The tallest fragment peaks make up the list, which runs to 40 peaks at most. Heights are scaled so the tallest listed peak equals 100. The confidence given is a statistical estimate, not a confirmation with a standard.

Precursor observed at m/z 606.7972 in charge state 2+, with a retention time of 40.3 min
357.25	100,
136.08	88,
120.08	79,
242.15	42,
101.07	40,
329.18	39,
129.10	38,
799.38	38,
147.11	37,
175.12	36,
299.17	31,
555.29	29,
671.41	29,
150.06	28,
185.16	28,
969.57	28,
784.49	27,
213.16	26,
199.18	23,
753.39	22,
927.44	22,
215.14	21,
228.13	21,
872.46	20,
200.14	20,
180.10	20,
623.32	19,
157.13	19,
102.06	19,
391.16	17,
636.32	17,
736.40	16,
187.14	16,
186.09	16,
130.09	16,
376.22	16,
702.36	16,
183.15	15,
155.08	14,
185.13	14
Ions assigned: y1 +R at 175.12, y5 at 623.32, y6 +L at 736.40, a1 at 102.06, immonium F at 120.08
First choice: EAEFLEATFR
Match confidence: 0.75
Lower-ranked matches: GDIQYQWFR, probability 0.10; another sequence or form, probability 0.15

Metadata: The sample under study is from Arabidopsis thaliana. Digestion protease: trypsin. Measured on LTQ (HCD).